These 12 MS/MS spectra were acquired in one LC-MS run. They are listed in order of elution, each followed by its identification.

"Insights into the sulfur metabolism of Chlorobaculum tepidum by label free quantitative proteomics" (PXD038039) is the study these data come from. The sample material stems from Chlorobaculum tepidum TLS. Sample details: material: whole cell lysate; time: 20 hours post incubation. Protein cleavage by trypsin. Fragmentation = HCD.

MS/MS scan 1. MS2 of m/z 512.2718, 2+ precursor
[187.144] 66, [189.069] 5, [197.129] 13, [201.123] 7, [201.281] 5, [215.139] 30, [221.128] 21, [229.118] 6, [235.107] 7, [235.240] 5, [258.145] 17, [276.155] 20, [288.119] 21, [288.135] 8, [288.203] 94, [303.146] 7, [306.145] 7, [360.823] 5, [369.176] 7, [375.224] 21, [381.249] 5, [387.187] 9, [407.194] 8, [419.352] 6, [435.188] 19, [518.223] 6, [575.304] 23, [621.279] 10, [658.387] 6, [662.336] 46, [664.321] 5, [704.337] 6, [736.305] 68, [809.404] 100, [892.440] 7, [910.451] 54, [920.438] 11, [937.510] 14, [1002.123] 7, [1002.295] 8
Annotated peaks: y2 +EK 276.155; y3 +V 375.224; y5 +AE 575.304; y6 +S 662.336; y7 +F 809.404; y8 +T 910.451; b2 +IT 215.139; y2-H2O 258.145; y8-H2O 892.440; b2-H2O 197.129; a2 187.144; int(EV-CO) 201.123; int(EV) 229.118; int(FS) 235.107; int(SAE) 288.119; int(FSA-H2O) 288.135; int(FSA) 306.145; int(SAEV) 387.187; int(TFSA) 407.194; int(FSAE) 435.188
Possible sequences: {"ITFSAEVEK": "99%"}
Molecular formula: C46H74N10O16; Calculated monoisotopic mass: 1022.5284 Da; Bonds covered: 6 of 8; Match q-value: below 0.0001; Residues the ladder does not order: A5-E6, E8-K9

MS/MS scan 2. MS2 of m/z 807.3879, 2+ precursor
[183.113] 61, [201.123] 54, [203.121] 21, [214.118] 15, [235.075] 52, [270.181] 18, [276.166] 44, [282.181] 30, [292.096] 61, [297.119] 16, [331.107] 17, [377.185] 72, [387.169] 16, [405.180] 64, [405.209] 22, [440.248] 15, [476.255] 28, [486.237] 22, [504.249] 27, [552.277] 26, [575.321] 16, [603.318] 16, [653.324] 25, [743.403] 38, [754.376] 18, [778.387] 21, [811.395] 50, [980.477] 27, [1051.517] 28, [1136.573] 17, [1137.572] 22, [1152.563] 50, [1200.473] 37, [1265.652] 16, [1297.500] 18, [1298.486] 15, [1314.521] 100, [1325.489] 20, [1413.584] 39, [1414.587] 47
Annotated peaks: y8 980.477; y9 +A 1051.517; y10 +T 1152.563; y11 +I 1265.652; b4-H2O 331.107
Possible sequences: {"GGSM(+15.99)ITASYALEQNR": "90%"}
Molecular formula: C66H108N20O25S; Calculated monoisotopic mass: 1612.7515 Da; Bonds covered: 4 of 14; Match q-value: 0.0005; Residues the ladder does not order: G1-M4, S8-R15

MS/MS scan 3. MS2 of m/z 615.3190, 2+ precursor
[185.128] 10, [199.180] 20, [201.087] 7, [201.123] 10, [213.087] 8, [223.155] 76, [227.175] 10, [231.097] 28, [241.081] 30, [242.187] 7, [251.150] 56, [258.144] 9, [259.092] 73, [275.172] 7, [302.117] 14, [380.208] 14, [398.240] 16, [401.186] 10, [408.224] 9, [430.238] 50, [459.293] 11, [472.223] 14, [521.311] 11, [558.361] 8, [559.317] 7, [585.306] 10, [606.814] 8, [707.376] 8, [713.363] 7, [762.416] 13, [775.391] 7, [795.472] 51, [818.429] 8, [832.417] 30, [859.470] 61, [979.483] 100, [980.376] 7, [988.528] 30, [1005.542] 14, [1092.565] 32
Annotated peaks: y6 775.391; y7 +G 832.417; y8 +F 979.483; y9 +L 1092.565; b2 +HL 251.150; b3-H2O 380.208; a2 223.155
Possible sequences: {"HLFGTEEQIR": "90%"}
Molecular formula: C54H84N16O17; Calculated monoisotopic mass: 1228.6200 Da; Bonds covered: 4 of 9; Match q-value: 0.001; Residues the ladder does not order: T5-R10
Looks chimeric with: EELPGM(+15.99)VALQK (2+, m/z 615.82): b2 259.092; y2 275.172; y4 459.293; y5 558.361; y7 762.416; y8 859.470

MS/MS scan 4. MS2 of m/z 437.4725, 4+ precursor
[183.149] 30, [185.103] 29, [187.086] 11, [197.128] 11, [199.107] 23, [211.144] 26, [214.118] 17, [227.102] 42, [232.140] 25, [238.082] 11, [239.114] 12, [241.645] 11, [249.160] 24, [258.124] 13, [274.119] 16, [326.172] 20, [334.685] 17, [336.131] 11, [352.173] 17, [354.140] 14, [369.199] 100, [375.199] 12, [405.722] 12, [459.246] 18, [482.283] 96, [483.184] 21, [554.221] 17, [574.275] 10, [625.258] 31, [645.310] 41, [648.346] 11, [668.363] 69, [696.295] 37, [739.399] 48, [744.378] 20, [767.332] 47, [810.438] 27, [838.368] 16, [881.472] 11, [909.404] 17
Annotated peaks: y2 +GR 232.140; y3 +H 369.199; y3++ 185.103; y4 +L 482.283; y4++ 241.645; y5 +W 668.363; y5++ 334.685; y6 +A 739.399; y7 +A 810.438; y7++ 405.722; y8 +A 881.472; y3-NH3 352.173; y5-NH3++ 326.172; int(AAA) 214.118; int(TH) 239.114; int(AW) 258.124; int(DTH-H2O) 336.131; int(DTH) 354.140; int(DTHE) 483.184
Possible sequences: {"GLDTHEAAAAAAWLHGR": "90%"}
Molecular formula: C76H115N25O23; Calculated monoisotopic mass: 1745.8598 Da; Bonds covered: 7 of 16; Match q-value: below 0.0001; Residues the ladder does not order: G1-A9, G16-R17
Looks chimeric with: YIGSFVADFHR (3+, m/z 437.89): y3 459.246; y4 574.275; y5 645.310; y6 744.378

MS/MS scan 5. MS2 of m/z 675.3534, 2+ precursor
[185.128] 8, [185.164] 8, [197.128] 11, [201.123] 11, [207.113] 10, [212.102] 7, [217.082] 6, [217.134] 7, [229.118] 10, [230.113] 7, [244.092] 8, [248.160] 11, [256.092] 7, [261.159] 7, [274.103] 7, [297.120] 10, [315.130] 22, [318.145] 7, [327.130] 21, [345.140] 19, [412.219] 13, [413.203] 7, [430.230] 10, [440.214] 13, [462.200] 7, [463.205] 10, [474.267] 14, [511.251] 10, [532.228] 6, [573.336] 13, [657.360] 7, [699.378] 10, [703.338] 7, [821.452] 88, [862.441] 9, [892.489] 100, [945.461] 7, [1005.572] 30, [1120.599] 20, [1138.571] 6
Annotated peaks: y4 474.267; y5 +V 573.336; y7 +FT 821.452; y8 +A 892.489; y9 +L 1005.572; y10 +D 1120.599; b3 +AGT 230.113; b4 +D 345.140; y6-NH3 657.360; b3-H2O 212.102; b4-H2O 327.130; b5-H2O 440.214; b6-H2O 511.251; int(LA) 185.128; int(TV) 201.123; int(TD) 217.082; int(DL) 229.118; int(GTD-H2O) 256.092; int(GTD) 274.103
Possible sequences: {"AGTDLAFTVALDR": "99%"}
Molecular formula: C59H96N16O20; Calculated monoisotopic mass: 1348.6987 Da; Bonds covered: 6 of 12; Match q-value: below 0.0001; Residues the ladder does not order: A1-T3, F7-T8, A10-R13

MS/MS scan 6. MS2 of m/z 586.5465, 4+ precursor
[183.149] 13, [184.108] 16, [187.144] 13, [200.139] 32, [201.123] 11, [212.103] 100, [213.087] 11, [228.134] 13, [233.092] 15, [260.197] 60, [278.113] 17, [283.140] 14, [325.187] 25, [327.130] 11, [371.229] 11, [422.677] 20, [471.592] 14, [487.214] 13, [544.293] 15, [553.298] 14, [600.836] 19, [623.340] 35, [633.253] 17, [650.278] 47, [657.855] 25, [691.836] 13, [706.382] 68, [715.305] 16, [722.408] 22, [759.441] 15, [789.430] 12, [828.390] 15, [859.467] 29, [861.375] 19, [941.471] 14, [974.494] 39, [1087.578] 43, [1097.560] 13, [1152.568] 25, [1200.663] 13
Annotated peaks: y2 +IK 260.197; y5 +SFE 623.340; y6 +V 722.408; y7 +H 859.467; y8 +D 974.494; y9 +L 1087.578; y9++ 544.293; y10 +I 1200.663; y10++ 600.836; y11++ +N 657.855; y12++ +P 706.382; b2 +YN 278.113; b5 +KED 650.278; b7 +PN 861.375; y3-H2O 371.229; b5-NH3 633.253; b7-NH3++ 422.677; int(PN-CO) 184.108; int(NI-CO) 200.139; int(PN) 212.103; int(DP) 213.087; int(NI) 228.134; int(PNA) 283.140; int(PNI) 325.187; int(DPN) 327.130; int(NKED) 487.214; int(PNILD) 553.298
Possible sequences: {"YNKEDPNAPNILDHVSFEIK": "99%"}
Molecular formula: C105H159N27O34; Calculated monoisotopic mass: 2342.1543 Da; Bonds covered: 12 of 19; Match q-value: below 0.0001; Residues the ladder does not order: Y1-N2, K3-D5, P6-N7, S16-E18, I19-K20

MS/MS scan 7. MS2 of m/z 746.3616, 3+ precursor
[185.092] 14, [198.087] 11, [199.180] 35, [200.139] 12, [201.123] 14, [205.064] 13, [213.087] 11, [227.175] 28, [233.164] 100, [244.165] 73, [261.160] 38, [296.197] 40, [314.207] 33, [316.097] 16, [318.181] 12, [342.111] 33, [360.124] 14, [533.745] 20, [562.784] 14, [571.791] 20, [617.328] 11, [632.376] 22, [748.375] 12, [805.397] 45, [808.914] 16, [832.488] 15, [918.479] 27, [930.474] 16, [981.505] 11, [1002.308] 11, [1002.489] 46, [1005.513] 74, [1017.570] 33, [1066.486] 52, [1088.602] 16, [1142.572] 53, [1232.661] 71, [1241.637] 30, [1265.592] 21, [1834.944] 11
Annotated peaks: y6 748.375; y7 +G 805.397; y8 +I 918.479; y9 +S 1005.513; y10 +H 1142.572; y10++ 571.791; y11 +V 1241.637; y14++ +DFI 808.914; y17++ +GSV 930.474; y10-H2O++ 562.784; b2-H2O 213.087; b3-H2O 360.124
Possible sequences: {"ETM(+15.99)GSVDFIVHSIGMSQNIR": "90%"}
Molecular formula: C94H153N27O32S2; Calculated monoisotopic mass: 2236.0616 Da; Bonds covered: 8 of 19; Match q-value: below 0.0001; Residues the ladder does not order: E1-M3, G4-V6, D7-I9, M15-R20
Looks chimeric with: FIGSAGQSLGAFIPK (2+, m/z 746.91): y2 244.165; b2 261.160; b3 318.181; y6 632.376; y8 832.488; y10 1017.570; y11 1088.602; y13 1232.661

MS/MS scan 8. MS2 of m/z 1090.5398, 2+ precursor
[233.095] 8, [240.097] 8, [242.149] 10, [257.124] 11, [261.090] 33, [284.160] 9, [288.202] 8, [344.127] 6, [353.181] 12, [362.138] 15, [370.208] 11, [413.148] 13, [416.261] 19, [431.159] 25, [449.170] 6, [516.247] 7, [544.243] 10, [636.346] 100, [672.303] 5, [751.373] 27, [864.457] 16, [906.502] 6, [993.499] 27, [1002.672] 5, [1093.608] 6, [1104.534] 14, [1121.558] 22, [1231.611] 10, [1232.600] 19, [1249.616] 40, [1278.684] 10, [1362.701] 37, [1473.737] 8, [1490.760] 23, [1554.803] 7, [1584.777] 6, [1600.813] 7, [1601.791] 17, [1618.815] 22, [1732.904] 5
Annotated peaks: y2 +IR 288.202; y3 +Q 416.261; y5 +GY 636.346; y6 +D 751.373; y7 +I 864.457; y8 +E 993.499; y9 +Q 1121.558; y10 +Q 1249.616; y11 +L 1362.701; y12 +Q 1490.760; y13 +Q 1618.815; b2 +ME 261.090; b3 +T 362.138; b4 +S 449.170; y9-NH3 1104.534; y10-H2O 1231.611; y10-NH3 1232.600; y12-NH3 1473.737; y13-H2O 1600.813; y13-NH3 1601.791; b3-H2O 344.127; b4-H2O 431.159; b5-H2O 544.243; b6-H2O 672.303; a2 233.095; int(IQ) 242.149; int(QQ) 257.124; int(IQQ) 370.208
Possible sequences: {"METSIQQLQQEIDGYQIR": "99%"}
Molecular formula: C92H150N26O33S; Calculated monoisotopic mass: 2179.0579 Da; Bonds covered: 14 of 17; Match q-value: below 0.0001; Residues the ladder does not order: M1-E2, G14-Y15, I17-R18

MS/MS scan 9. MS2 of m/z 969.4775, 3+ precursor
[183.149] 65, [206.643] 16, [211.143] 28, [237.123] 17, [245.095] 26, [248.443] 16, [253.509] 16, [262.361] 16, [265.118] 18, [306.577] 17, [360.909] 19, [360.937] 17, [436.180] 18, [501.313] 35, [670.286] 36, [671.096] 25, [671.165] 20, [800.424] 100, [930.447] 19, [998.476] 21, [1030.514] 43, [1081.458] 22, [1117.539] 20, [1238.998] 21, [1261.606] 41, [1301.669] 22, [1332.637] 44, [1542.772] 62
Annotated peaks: y4 501.313; y7 +PSD 800.424; y9 +TE 1030.514; y10 +S 1117.539; y12 +GS 1261.606; y13 +A 1332.637; y15 +PI 1542.772; b2 +TY 265.118; b9 1081.458; a2 237.123; int(PI-CO) 183.149; int(PI) 211.143; int(PM(+15.99)) 245.095; int(PM(+15.99)PDNV) 670.286
Possible sequences: {"TYFPM(+15.99)PDNVIAVPIAGSSTEPSDVLNR": "90%"}
Molecular formula: C128H200N32O43S; Calculated monoisotopic mass: 2905.4168 Da; Bonds covered: 9 of 26; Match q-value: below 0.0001; Residues the ladder does not order: T1-Y2, F3-V9, I10-V12, P13-I14, G16-S17, T19-E20, P21-D23, V24-R27

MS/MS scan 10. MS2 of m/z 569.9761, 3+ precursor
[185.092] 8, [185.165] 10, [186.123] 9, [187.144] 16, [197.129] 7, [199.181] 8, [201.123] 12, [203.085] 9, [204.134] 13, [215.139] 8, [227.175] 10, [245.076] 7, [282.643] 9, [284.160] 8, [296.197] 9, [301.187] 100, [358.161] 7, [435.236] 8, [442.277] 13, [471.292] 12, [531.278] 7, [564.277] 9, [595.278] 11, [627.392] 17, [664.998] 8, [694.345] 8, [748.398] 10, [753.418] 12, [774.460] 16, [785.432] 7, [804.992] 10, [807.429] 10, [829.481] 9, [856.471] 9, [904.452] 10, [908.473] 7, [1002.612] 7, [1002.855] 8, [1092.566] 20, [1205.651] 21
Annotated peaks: y2 +GK 204.134; y3 +P 301.187; y5 +GI 471.292; y9 829.481; y15++ 753.418; b2 +AM 203.085; y2-H2O 186.123; y3-NH3 284.160; int(PSLH) 435.236; int(PSLHE) 564.277
Possible sequences: {"AMPSLHELASSLGIPGK": "90%"}
Molecular formula: C75H126N20O23S; Calculated monoisotopic mass: 1706.9025 Da; Bonds covered: 5 of 16; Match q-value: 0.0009; Residues the ladder does not order: A1-M2, P3-L8, A9-L12, G13-I14, G16-K17

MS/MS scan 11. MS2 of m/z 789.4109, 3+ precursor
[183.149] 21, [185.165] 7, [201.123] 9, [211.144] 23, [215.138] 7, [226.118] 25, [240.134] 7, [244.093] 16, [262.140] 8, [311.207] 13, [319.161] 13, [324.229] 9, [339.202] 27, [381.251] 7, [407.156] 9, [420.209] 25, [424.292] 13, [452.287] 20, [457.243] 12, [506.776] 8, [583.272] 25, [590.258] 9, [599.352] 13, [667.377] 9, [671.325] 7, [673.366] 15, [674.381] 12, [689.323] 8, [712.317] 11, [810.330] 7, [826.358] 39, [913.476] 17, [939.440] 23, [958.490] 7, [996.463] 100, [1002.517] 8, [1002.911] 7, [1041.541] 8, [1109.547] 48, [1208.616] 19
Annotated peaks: y2 +DK 262.140; y3 +G 319.161; y4 +T 420.209; y5 +Y 583.272; y6 +E 712.317; y7 +N 826.358; y8 +I 939.440; y9 +G 996.463; y10 +L 1109.547; y11 +V 1208.616; b3 +GAP 226.118; b4 +L 339.202; b5 +I 452.287; b8 +GAS 667.377; b11 +AGY 958.490; b12-H2O 1041.541; a4 311.207; a5 424.292; int(PL-CO) 183.149; int(TV) 201.123; int(PL) 211.144; int(NE) 244.093; int(PLI) 324.229; int(PLIG) 381.251; int(NEY) 407.156
Possible sequences: {"GAPLIGASAGYTVVLGINEYTGDK": "99%"}
Molecular formula: C106H168N26O35; Calculated monoisotopic mass: 2365.2165 Da; Bonds covered: 15 of 23; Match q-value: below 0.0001; Residues the ladder does not order: G1-P3, G6-S8, A9-Y11, T12-V13, D23-K24

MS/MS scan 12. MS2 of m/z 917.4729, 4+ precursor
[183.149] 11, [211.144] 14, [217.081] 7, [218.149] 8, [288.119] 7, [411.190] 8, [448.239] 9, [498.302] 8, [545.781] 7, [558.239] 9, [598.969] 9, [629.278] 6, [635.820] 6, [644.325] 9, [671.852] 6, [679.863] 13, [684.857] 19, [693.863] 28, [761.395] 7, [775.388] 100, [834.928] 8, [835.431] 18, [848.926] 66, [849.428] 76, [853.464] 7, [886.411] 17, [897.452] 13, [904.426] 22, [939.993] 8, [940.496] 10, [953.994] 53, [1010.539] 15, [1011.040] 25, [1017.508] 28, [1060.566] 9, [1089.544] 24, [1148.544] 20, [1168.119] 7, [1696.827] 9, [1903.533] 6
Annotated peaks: y2 +AK 218.149; y4 +TE 448.239; y7 +PTE 775.388; y8 +E 904.426; y9 +I 1017.508; y10 +M 1148.544; b4 498.302; b9 1089.544; b11++ +PT 644.325; b12++ +V 693.863; b14 +YF 1696.827; b14++ 848.926; b15++ +P 897.452; b16++ +L 953.994; b17++ +I 1010.539; b20++ +VSE 1168.119; y8-H2O 886.411; b11-NH3++ 635.820; b12-H2O++ 684.857; int(PL-CO) 183.149; int(PL) 211.144; int(SE) 217.081; int(SEA) 288.119; int(PTETE) 558.239; int(PTETEA) 629.278; b14++ 13C 849.428; b17++ 13C 1011.040
Possible sequences: {"RLLDYGYHAPTVYFPLIVSEALMIEPTETEAK": "90%"}
Molecular formula: C170H260N38O50S; Calculated monoisotopic mass: 3665.8691 Da; Bonds covered: 15 of 31; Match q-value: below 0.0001; Residues the ladder does not order: R1-D4, Y5-A9, P10-T11, Y13-F14, V18-E20, A21-L22, P26-E28, T29-E30, A31-K32